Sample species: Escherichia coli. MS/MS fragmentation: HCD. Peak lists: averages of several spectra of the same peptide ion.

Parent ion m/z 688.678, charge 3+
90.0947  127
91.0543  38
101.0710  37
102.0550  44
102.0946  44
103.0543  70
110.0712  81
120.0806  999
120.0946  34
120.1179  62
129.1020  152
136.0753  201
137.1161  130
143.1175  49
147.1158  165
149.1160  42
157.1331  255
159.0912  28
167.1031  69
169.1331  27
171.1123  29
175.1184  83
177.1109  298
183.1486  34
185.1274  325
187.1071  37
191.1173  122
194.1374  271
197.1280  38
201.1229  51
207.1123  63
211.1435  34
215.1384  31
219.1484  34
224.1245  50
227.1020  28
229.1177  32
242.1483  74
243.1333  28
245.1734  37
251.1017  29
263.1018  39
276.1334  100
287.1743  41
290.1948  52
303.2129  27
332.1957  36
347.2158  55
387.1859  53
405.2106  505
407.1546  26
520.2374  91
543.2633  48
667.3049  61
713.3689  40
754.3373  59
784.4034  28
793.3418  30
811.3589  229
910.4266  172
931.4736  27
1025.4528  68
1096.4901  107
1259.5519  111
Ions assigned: 185.1274 -> b2 +LA, 332.1957 -> b3 +F, 931.4736 -> y16-H2O++, 157.1331 -> a2, 242.1483 -> int. AGL, 276.1334 -> int. FAG, 407.1546 -> int. GSFD, 120.0806 -> imm. F, 136.0753 -> imm. Y
Suggested sequence: LAFAGLK[+57.0215]YADVGSFDYGR[+57.0215] [0.30]; LSEM[+15.9949]VEEELEQMIRRR [0.15]; LAFAGLKYADVGSFD[+57.0215]YGR[+57.0215] [0.05]; LAFAGLKYAD[+57.0215]VGSFDYGR[+57.0215] [0.05]